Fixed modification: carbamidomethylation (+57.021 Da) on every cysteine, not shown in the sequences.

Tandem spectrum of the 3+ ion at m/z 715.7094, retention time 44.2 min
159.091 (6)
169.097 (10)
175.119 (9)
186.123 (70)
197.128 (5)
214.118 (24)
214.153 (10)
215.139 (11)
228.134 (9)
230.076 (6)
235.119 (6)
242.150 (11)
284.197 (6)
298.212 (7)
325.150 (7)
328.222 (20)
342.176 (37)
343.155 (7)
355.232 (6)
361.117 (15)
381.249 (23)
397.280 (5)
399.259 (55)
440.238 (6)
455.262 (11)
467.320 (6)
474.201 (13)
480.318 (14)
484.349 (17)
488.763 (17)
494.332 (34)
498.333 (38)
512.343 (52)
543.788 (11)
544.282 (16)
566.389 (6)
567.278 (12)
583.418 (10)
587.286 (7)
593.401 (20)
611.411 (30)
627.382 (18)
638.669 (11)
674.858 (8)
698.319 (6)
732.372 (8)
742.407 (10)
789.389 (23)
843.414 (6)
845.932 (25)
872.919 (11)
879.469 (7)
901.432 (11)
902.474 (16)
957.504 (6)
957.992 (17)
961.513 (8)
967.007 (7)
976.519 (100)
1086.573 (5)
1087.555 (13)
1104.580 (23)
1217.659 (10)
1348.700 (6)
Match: NVQLLNDMIQPHDEPILR (confidence 99%)
Mods: none
Elemental formula: C93H153N27O29S
Precursor mass error: +0.7 ppm
Intensity explained: 57%
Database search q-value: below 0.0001
Protein match: Nucleosome assembly protein 1-like 4 (NEZAVI_LOCUS3633, A0A9P0EA57)
Residues: 125-142
Species: Nezara viridula
Peak assignments: [(175.119, "y1"), (186.123, "a2"), (214.118, "b2"), (214.153, "int. QL-CO"), (228.134, "int. VQ"), (230.076, "int. ND"), (235.119, "int. PH"), (242.150, "int. QL"), (325.150, "b3-NH3"), (342.176, "b3"), (355.232, "int. QLL"), (361.117, "int. NDM"), (440.238, "y7²⁺"), (455.262, "b4"), (474.201, "int. LNDM"), (488.763, "y8²⁺"), (543.788, "y9-H2O²⁺"), (544.282, "y9-NH3²⁺"), (627.382, "y5"), (674.858, "y11²⁺"), (732.372, "y12²⁺"), (742.407, "y6"), (789.389, "y13²⁺"), (845.932, "y14²⁺"), (872.919, "b15²⁺"), (879.469, "y7"), (902.474, "y15²⁺"), (957.504, "y16-H2O²⁺"), (957.992, "y16-NH3²⁺"), (976.519, "y8"), (1086.573, "y9-H2O"), (1087.555, "y9-NH3"), (1104.580, "y9"), (1217.659, "y10"), (1348.700, "y11")]

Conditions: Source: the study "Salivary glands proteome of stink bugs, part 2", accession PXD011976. Sample species: Nezara viridula. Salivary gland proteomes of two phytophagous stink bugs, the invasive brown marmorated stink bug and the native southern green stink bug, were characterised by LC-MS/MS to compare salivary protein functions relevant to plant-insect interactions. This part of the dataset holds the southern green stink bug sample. The protease here was trypsin. The instrument was Q Exactive Plus.